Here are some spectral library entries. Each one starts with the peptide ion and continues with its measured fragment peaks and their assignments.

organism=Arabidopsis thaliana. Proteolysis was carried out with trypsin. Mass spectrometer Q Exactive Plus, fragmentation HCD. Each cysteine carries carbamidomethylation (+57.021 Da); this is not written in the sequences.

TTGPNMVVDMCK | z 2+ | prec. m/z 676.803
'101.071','131'
'102.055','104'
'104.053','209' [immonium M]
'110.072','270'
'112.076','119'
'115.087','205'
'116.071','93'
'120.081','607'
'127.087','196'
'129.102','514' [y1-18]
'130.086','575' [y1-17]
'131.118','132'
'133.043','270' [immonium C(cam)]
'136.076','403'
'141.066','81'
'141.102','253'
'143.082','174'
'143.118','133'
'147.113','250' [y1]
'155.082','174'
'157.097','233'
'158.092','92'
'159.076','97'
'166.086','96'
'167.082','92'
'169.097','875'
'169.134','77'
'171.077','235'
'171.113','107'
'171.149','161'
'173.129','162'
'175.107','223' [a2]
'175.119','369'
'183.113','102'
'185.092','247' [b2-18]
'185.165','79'
'187.071','100'
'187.144','326'
'197.129','237'
'198.087','83'
'199.071','84'
'199.108','147'
'199.144','291'
'201.123','485'
'203.103','141' [b2]
'211.144','164'
'212.103','449'
'215.139','133'
'229.116','208'
'231.097','102'
'237.124','180'
'242.113','241' [b3-18]
'242.150','310'
'251.105','128'
'252.103','90'
'269.125','229' [int(GPN)]
'270.070','184'
'270.146','117'
'271.213','105'
'289.132','96' [y2-18]
'299.208','400'
'307.143','591' [y2]
'324.167','142'
'334.176','999'
'343.141','169' [int(PNM)]
'343.200','165'
'345.161','81' [int(NMV)]
'348.128','160'
'384.297','95'
'397.191','112'
'400.164','92' [int(GPNM)]
'412.292','156'
'426.197','86'
'435.225','153'
'438.183','409' [y3]
'442.211','87' [int(PNMV)]
'454.206','148'
'457.252','162'
'482.208','77'
'553.210','419' [y4]
'592.267','89'
'632.305','160'
'637.982','169'
'652.280','616' [y5]
'732.322','95'
'751.345','455' [y6]
'777.379','99'
'780.326','80'
'787.416','80'
'803.367','89'
'808.339','81'
'834.384','88'
'851.367','90'
'864.887','144'
'865.376','112'
'879.946','84'
'882.385','237' [y7]
'996.438','154' [y8]
'1123.551','80'
'1150.496','97' [y10]
How sure: secure, 99%

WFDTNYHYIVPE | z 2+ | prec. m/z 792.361
'101.071','33'
'102.055','16' [immonium E]
'110.071','126' [immonium H]
'120.081','163' [immonium F]
'129.102','66'
'130.065','60'
'130.086','18'
'132.081','41'
'136.075','110' [immonium Y]
'143.117','16'
'147.113','34'
'148.060','39' [y1]
'157.133','16'
'159.091','190' [immonium W]
'169.133','26' [int(VP-28)]
'170.060','58'
'171.112','14'
'173.128','55'
'175.119','34'
'183.149','28'
'185.091','13'
'185.128','15'
'187.086','15'
'187.144','16'
'197.128','44' [int(VP)]
'199.107','16'
'201.123','32'
'211.143','17'
'215.139','26'
'216.097','15' [int(TN)]
'224.120','13'
'227.102','29' [y2-18]
'228.134','13'
'229.116','16'
'233.164','98'
'234.127','70'
'243.131','14'
'244.112','25'
'245.113','999' [y2]
'249.123','16'
'249.160','16'
'258.144','15'
'261.137','20'
'261.159','47'
'273.135','29' [int(YH-28)]
'277.118','22'
'282.179','16'
'289.133','101'
'301.128','70' [int(YH)]
'306.159','77' [a2]
'317.129','19'
'329.180','17'
'334.152','14' [b2]
'339.129','13'
'344.181','20' [y3]
'389.240','15'
'390.203','19'
'396.202','33'
'414.213','32' [int(HYI)]
'415.170','12' [int(NYH)]
'432.152','15'
'460.188','16'
'464.192','31' [int(YHY)]
'474.187','33' [b7-17^2]
'485.281','20'
'494.183','17' [int(DTNY)]
'513.282','23' [int(HYIV)]
'516.221','19' [int(TNYH)]
'549.302','35'
'555.720','14' [b8-17^2]
'577.275','13' [int(YHYI)]
'578.233','14' [int(NYHY)]
'591.298','18'
'603.253','21'
'631.265','46'
'679.279','25'
'709.337','16'
'738.368','13'
'766.310','18'
'778.312','27'
'782.308','13'
'794.308','66'
'810.308','18' [b6-17]
'827.332','18' [b6]
'907.393','31'
'919.366','27'
'936.393','31' [a7]
'941.374','30'
'947.365','39' [b7-17]
'964.391','63' [b7]
'1006.470','15'
'1010.429','14'
'1054.457','15'
'1082.452','37'
'1099.460','38' [a8]
'1109.481','17'
'1110.429','29' [b8-17]
'1127.457','65' [b8]
'1195.541','17'
'1240.533','26' [b9]
How sure: secure, 99%

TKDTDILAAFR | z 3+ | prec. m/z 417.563
'101.071','28'
'102.055','20'
'110.072','12'
'112.087','35' [immonium R-17]
'113.071','14'
'115.050','12'
'115.087','88' [int(AA-28)]
'116.071','46'
'120.081','313' [immonium F]
'129.066','33'
'129.102','261'
'130.050','38'
'130.097','13'
'133.061','54'
'136.076','16'
'143.082','42' [int(AA)]
'148.060','63'
'157.134','76' [int(LA-28)]
'158.092','131' [y1-17]
'173.129','36'
'175.119','379' [y1]
'185.129','81' [int(LA)]
'189.087','19' [int(DT-28)]
'190.097','119'
'191.118','89' [int(AF-28)]
'195.113','16'
'197.165','16'
'199.071','39' [int(DT-18)]
'199.108','20'
'199.180','17'
'201.123','40'
'212.139','38' [b2-18]
'216.098','16'
'217.082','38' [int(DT)]
'219.113','50' [int(AF)]
'226.119','28'
'228.134','34'
'230.150','121' [b2]
'244.093','61'
'244.128','23' [int(KD)]
'245.126','19'
'254.113','23'
'255.148','13'
'256.166','34' [int(LAA)]
'261.158','13'
'262.155','23'
'270.181','20'
'272.123','38' [b5-18^2]
'272.173','21'
'280.166','18'
'281.131','13' [b5^2]
'281.186','16'
'283.142','17'
'287.149','15'
'290.149','20' [int(AAF)]
'305.161','229' [y2-17]
'310.139','12'
'314.098','64' [int(DTD-18)]
'322.187','155' [y2]
'323.671','14'
'325.223','14'
'327.168','41' [b3-18]
'332.109','115' [int(DTD)]
'343.233','15'
'345.177','97' [b3]
'355.162','13'
'358.186','25'
'373.173','26'
'376.198','72' [y3-17]
'385.208','18' [b7-18^2]
'393.224','359' [y3]
'424.182','15'
'428.215','35' [b4-18]
'440.253','13'
'442.193','29'
'445.192','42' [int(DTDI)]
'446.225','48' [b4]
'447.235','63' [y4-17]
'458.262','30'
'460.204','37' [int(KDTD)]
'464.262','999' [y4]
'470.187','22'
'488.200','34'
'497.234','20'
'515.246','36'
'525.227','16'
'543.240','65' [b5-18]
'555.278','23'
'560.325','13'
'561.251','270' [b5]
'573.285','37'
'577.346','260' [y5]
'583.272','14'
'601.283','24'
'623.331','20'
'629.314','24'
'638.310','12'
'646.338','39' [a6]
'656.325','47' [b6-18]
'674.336','131' [b6]
How sure: secure, 99%

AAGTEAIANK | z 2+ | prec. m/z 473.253
'101.071','93'
'101.108','39' [immonium K]
'102.055','134' [immonium E]
'110.072','314'
'113.071','51'
'115.087','779' [a2]
'120.066','39'
'127.087','49'
'128.107','45'
'129.066','84'
'129.102','999' [y1-18]
'130.050','101'
'130.086','241' [y1-17]
'131.081','116'
'133.061','48'
'136.076','46'
'141.066','111'
'143.081','430' [b2]
'143.118','62'
'147.077','54'
'147.113','344' [y1]
'155.082','70'
'155.117','37'
'156.077','52'
'157.098','99'
'157.134','47'
'158.093','63'
'159.076','156'
'170.045','58'
'171.113','40'
'173.092','47'
'173.128','101'
'175.119','243'
'183.113','35'
'184.108','44'
'185.092','111'
'185.129','76'
'187.144','231'
'197.129','39'
'199.108','52'
'199.181','58'
'200.102','98' [b3]
'201.087','101'
'201.125','52'
'203.103','55'
'211.092','110'
'212.102','104'
'213.088','71'
'215.139','39'
'216.099','63'
'222.125','35'
'226.119','177'
'227.175','100'
'228.135','97'
'229.130','48'
'231.098','65'
'234.146','35'
'240.134','114'
'244.129','101' [y2-17]
'245.114','66'
'246.182','110'
'256.166','40' [int(AIA)]
'258.146','64'
'261.156','281' [y2]
'269.099','212'
'270.107','129' [int(GTE-18)]
'276.156','35'
'283.141','62' [b4-18]
'288.120','53' [int(GTE)]
'297.158','75'
'299.172','48' [int(IAN)]
'302.136','55' [int(TEA)]
'313.151','48'
'314.174','80' [y6-18^2]
'315.169','48' [y3-17]
'331.197','165'
'332.192','344' [y3]
'341.146','115'
'359.156','170' [int(AGTE)]
'393.211','94' [y8-18^2]
'412.184','67' [b5-18]
'426.241','44'
'428.731','51' [y9-18^2]
'430.195','46' [b5]
'445.276','152' [y4]
'454.232','54'
'456.257','39'
'511.291','49'
'516.314','234' [y5]
'525.269','64'
'575.302','34'
'627.350','40' [y6-18]
'645.355','124' [y6]
'713.390','56'
'725.419','59'
'731.389','105'
'746.391','54'
'785.421','52' [y8-18]
'803.425','138' [y8]
'808.401','34'
How sure: secure, 99%